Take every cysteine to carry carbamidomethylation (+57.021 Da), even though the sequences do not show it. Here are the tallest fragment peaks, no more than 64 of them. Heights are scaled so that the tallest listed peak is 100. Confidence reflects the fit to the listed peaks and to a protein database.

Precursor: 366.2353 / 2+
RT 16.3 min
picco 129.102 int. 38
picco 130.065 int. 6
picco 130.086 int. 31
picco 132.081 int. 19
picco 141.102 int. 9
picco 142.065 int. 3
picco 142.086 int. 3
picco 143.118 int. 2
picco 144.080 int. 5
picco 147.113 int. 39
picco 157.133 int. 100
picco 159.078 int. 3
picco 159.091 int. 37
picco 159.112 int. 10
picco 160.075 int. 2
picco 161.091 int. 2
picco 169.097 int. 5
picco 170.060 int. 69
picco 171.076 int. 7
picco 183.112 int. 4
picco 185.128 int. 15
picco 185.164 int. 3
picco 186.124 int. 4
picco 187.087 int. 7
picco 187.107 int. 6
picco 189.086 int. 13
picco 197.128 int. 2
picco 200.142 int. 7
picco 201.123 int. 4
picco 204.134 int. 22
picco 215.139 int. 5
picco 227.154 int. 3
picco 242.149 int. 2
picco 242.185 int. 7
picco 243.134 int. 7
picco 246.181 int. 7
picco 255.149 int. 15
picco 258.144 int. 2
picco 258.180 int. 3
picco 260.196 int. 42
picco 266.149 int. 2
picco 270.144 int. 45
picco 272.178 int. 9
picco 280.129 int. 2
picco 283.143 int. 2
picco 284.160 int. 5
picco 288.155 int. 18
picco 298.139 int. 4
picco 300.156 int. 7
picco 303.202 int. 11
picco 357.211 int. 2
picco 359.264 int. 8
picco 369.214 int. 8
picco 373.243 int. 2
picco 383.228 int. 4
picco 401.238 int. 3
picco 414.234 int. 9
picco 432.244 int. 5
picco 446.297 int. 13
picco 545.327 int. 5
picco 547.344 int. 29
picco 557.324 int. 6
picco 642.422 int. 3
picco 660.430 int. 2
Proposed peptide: ALTSVLK (very strong)
Molecular formula: C33H62N8O10; Monoisotopic mass: 730.4589 Da; Mass error: -3.9 ppm; Explained intensity: 52%; Bond coverage: 6 of 6; Neutral mass: 730.456 Da; Cleavage: one end was not made by the enzyme; Residues whose order the peaks leave open: none
Assignments: 129.102 -> y1-H2O, 130.086 -> y1-NH3, 147.113 -> y1, 157.133 -> a2, 185.128 -> b2, 215.139 -> y4-NH3²⁺, 242.185 -> y2-H2O, 258.180 -> a3, 260.196 -> y2, 270.144 -> int. TSV-H2O, 288.155 -> int. TSV, 359.264 -> y3, 401.238 -> int. LTSV, 446.297 -> y4, 547.344 -> y5, 642.422 -> y6-H2O, 660.430 -> y6

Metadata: The origin of the sample is Mus musculus. For digestion, trypsin was used. The instrument in this experiment was Q Exactive HF; ions were fragmented by HCD.